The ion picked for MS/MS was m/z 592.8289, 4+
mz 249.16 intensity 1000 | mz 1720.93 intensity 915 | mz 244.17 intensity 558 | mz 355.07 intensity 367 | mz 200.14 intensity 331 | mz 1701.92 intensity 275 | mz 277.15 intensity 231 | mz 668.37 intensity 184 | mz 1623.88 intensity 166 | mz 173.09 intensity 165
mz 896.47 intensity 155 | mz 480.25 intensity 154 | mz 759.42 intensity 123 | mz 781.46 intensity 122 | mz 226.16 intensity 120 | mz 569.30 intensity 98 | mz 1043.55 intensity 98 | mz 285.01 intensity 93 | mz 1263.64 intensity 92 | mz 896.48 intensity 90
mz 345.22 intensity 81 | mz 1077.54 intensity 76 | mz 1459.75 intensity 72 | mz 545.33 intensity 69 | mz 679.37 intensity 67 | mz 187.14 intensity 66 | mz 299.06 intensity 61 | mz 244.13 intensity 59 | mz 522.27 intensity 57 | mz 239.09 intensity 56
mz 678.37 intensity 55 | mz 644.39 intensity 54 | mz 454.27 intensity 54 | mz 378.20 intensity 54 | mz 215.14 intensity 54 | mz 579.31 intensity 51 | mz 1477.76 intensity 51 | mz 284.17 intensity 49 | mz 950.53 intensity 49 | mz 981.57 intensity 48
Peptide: YLTAAKPPGLDVVFHDVSLTPK
How sure: 99%
Next best: -
Modifications: none | Precursor error: +1.1 ppm | Matched intensity: 69% | Cleavages seen: 11 of 21 | Protein: D-lactate dehydrogenase (BJF96_g6361, A0A2J8BZY0) | Position in protein: 15-36 | Organism: Verticillium dahliae
Assignments: 173.09 internal TA | 187.14 internal LT-CO | 200.14 internal AK | 215.14 internal LT | 226.16 y2-H2O | 244.13 internal TAA | 244.17 y2 | 249.16 a2 | 277.15 b2 | 345.22 y3 | 378.20 b3 | 480.25 internal PPGLD | 522.27 y9++ | 545.33 y5 | 579.31 internal PPGLDV | 644.39 y6 | 759.42 y7 | 896.48 y8 | 1043.55 y9 | 1623.88 y15 | 1720.93 y16

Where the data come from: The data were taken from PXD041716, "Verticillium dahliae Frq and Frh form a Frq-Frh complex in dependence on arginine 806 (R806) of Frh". Biological source: Verticillium dahliae JR2. Sample conditions: strain: JR2; material: mycelium; medium: simulated xylem medium; time: 2 days; extract: GFP pull-down eluate. Digestion: trypsin. The mass spectrometer used for acquisition was Q Exactive HF. The software merged each recognised isotope cluster into one peak at charge 1.